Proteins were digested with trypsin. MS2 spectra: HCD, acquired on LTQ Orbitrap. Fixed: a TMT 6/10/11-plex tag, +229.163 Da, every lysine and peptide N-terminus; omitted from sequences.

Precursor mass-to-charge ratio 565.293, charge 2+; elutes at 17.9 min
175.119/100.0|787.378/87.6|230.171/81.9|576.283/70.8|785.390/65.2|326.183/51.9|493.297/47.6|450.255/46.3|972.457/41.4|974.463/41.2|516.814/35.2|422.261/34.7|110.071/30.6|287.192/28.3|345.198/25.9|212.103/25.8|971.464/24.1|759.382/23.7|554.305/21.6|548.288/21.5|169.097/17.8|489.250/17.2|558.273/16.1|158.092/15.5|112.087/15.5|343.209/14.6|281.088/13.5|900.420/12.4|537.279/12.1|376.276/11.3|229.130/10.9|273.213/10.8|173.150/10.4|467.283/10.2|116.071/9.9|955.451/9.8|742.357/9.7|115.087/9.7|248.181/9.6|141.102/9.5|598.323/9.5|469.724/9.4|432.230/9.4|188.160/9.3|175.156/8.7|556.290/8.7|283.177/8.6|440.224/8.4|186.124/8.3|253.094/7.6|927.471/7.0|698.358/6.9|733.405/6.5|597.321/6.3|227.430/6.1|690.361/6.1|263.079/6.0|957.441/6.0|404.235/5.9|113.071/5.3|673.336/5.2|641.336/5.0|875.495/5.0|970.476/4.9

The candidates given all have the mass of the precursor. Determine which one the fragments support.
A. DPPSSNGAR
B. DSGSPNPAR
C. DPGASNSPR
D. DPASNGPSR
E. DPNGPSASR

Option B, DSGSPNPAR. b and y ions with a match: 4 for A, 13 for B, 4 for C, 4 for D and 5 for E.

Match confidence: very strong, 99%
Identified fragments:
175.119	y1
787.378	b6
230.171	whole tag
576.283	b4
785.390	y8
326.183	y3-17
345.198	b1
212.103	internal PN
759.382	a6
554.305	y5
548.288	a4
169.097	internal PA
489.250	b3
558.273	b4-18
158.092	y1-17
112.087	imm R-17
343.209	y3
537.279	y5-17
229.130	y4(2+)
141.102	internal PA-28
432.230	b2
556.290	precursor-18(2+)
440.224	y4-17
698.358	y7
404.235	a2
673.336	b5
641.336	y6